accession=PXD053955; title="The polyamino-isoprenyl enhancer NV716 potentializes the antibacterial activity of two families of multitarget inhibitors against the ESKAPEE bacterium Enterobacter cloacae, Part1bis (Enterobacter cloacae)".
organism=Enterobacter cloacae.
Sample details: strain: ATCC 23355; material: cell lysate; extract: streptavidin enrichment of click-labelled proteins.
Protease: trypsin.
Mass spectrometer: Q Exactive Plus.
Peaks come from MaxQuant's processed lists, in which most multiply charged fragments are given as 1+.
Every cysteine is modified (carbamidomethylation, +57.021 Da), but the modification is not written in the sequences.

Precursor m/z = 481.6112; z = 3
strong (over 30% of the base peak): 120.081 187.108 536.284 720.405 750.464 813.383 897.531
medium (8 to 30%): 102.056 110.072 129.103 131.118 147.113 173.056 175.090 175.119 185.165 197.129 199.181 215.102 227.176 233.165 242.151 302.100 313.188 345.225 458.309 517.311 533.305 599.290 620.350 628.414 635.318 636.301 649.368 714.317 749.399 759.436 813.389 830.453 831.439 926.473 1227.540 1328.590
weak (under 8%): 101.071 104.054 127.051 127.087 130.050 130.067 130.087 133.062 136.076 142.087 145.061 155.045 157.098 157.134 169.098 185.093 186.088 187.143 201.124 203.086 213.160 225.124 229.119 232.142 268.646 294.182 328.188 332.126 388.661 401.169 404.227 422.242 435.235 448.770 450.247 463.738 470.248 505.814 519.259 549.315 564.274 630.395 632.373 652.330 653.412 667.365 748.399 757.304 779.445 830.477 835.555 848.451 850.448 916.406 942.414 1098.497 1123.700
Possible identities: unknown
Precursor neutral mass: 1441.812 Da